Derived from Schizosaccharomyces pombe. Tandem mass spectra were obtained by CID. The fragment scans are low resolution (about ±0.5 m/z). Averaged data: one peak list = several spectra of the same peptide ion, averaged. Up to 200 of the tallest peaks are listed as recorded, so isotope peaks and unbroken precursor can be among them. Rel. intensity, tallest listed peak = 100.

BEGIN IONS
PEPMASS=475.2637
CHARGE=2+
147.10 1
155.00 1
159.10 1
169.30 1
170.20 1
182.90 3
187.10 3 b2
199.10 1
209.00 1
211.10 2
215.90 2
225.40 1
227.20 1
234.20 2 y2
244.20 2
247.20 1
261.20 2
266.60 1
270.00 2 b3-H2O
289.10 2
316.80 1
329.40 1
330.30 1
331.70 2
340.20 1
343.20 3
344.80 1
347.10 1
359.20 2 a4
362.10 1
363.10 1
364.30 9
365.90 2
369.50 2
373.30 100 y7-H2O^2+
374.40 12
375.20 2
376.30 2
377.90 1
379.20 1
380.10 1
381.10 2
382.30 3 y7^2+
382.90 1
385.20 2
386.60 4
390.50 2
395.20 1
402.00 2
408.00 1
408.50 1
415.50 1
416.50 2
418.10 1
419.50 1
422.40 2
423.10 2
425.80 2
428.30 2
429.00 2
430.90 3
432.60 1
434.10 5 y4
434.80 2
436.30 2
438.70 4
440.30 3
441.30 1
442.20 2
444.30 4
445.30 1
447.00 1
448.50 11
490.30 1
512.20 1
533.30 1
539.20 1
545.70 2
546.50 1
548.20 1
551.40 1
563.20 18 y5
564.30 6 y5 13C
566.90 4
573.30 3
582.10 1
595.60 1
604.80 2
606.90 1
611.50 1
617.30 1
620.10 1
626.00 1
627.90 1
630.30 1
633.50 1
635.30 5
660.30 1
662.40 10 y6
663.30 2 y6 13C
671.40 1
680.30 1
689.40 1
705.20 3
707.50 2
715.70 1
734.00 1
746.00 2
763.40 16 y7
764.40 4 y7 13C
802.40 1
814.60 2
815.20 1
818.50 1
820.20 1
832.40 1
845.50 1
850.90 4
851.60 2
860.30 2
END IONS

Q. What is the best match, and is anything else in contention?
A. VSTVESISK
Assignment confidence: very high
Runners-up: nothing close

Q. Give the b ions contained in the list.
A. b2.

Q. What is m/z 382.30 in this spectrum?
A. At m/z 382.30 the ion is y7^2+, which denotes the last 7 residues (TVESISK), charge 2+.